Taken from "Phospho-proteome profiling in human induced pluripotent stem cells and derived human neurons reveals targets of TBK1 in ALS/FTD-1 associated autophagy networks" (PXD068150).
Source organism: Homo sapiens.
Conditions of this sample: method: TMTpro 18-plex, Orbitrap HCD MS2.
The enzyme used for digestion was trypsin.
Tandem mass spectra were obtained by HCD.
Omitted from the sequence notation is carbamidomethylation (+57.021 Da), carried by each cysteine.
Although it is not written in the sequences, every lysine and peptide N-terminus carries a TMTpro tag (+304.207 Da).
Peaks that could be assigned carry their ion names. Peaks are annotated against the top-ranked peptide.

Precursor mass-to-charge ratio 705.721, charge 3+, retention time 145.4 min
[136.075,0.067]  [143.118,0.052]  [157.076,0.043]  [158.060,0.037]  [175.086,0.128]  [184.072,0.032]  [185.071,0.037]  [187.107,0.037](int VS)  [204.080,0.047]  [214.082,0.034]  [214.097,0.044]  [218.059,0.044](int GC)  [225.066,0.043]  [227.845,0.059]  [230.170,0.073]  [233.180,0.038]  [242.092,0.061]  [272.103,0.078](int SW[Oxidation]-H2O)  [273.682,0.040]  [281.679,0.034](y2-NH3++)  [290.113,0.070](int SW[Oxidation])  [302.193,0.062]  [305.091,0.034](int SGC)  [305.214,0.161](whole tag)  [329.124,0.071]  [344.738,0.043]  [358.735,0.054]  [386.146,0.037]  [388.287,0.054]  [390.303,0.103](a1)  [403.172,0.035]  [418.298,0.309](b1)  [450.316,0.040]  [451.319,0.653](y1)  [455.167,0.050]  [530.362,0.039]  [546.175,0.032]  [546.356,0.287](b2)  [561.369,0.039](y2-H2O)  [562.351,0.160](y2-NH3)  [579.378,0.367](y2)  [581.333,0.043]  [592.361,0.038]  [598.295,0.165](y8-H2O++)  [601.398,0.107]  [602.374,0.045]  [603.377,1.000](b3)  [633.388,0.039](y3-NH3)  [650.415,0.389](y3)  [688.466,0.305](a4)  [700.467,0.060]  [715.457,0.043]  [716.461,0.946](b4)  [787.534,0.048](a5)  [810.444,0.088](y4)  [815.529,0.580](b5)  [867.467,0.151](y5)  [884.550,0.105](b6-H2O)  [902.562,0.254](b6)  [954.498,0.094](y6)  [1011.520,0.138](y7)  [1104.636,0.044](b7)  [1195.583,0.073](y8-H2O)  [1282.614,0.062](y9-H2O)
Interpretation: LQGIVSW[Oxidation]GSGCAQK (0.90)
Chemical formula: C80[13C]14H153N21[15N]4O27S; Theoretical neutral mass: 2114.1440 Da; Explained intensity: 80%; Backbone bonds with an ion: 13 of 13; Protein match: Serine protease 1 (PRSS1, P00760); Position in protein: 210-223; Species: Bos taurus; Measured neutral mass: 2114.141 Da